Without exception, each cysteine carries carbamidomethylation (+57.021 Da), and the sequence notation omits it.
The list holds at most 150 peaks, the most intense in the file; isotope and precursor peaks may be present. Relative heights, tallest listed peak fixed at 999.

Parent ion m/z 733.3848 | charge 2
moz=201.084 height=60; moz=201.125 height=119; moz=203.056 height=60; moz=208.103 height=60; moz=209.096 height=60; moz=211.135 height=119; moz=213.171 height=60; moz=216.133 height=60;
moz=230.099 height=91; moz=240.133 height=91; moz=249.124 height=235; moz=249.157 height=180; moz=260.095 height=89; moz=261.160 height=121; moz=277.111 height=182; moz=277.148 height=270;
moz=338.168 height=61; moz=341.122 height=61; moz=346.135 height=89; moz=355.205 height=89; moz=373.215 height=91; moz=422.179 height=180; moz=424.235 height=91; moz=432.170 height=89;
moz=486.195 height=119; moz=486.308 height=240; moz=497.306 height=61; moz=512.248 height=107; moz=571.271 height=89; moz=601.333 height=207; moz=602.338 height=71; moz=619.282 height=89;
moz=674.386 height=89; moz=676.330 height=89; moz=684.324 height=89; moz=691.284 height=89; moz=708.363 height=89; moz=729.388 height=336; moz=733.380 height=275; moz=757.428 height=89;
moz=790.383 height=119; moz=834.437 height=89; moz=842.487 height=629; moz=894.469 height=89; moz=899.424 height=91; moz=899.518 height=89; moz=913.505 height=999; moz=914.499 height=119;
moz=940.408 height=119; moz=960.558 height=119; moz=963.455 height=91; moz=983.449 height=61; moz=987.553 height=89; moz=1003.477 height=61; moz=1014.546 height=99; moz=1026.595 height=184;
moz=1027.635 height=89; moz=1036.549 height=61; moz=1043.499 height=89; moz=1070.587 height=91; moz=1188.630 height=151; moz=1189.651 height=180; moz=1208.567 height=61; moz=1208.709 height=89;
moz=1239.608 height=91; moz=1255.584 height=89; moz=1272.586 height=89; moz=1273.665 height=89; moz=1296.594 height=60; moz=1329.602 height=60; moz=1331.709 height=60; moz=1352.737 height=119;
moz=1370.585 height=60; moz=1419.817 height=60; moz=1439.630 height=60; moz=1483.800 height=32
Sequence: EFYLAIQDLPTR - almost certain
PTMs: none | Molecular formula: C68H104N16O20 | Calculated monoisotopic mass: 1464.7613 Da | Precursor mass error: -4.2 ppm | Intensity explained: 38% | Bond coverage: 8 of 11 | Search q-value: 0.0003 | Precursor neutral mass: 1464.755 Da
Explained peaks: 913.505 [y8], 842.487 [y7], 729.388 [y6], 486.308 [y4], 249.124 [a2], 601.333 [y5], 1026.595 [y9], 422.179 [b3-H2O], 1189.651 [y10], 373.215 [y3], 963.455 [b8-NH3], 355.205 [y3-H2O], 1273.665 [b11-H2O], 602.338 [y5 13C]

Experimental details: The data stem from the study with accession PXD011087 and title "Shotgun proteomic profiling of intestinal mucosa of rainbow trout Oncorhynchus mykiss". The specimen is from Oncorhynchus mykiss. Digestion protease: trypsin. Which instrument? TripleTOF 5600.